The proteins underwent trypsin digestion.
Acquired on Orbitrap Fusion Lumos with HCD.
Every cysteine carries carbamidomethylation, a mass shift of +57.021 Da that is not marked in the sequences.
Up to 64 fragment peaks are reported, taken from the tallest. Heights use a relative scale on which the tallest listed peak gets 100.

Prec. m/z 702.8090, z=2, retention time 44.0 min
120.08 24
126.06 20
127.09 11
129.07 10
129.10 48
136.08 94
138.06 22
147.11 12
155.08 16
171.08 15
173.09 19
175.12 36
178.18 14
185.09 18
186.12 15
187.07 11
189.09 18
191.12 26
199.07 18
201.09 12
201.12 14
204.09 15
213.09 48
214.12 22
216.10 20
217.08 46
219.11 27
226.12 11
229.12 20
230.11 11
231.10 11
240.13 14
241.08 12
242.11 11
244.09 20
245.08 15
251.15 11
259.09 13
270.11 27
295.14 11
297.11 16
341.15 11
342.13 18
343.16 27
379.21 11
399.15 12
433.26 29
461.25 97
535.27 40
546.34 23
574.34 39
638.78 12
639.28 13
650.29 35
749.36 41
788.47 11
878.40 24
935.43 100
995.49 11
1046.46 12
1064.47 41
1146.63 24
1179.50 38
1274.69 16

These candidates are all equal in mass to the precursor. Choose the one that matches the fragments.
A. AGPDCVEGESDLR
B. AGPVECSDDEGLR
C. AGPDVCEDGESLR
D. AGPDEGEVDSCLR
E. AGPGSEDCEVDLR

D fits best.

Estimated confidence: 0.99
Ion assignments:
- 175.12: y1
- 535.27: y4
- 650.29: y5
- 749.36: y6
- 878.40: y7
- 935.43: y8
- 1064.47: y9
- 1179.50: y10
- 638.78: y11++
- 129.07: b2
- 226.12: b3
- 341.15: b4
- 1046.46: y9-H2O
- 270.11: int. GPD
- 342.13: int. PDE
- 399.15: int. GPDE
- 639.28: y11++ M+1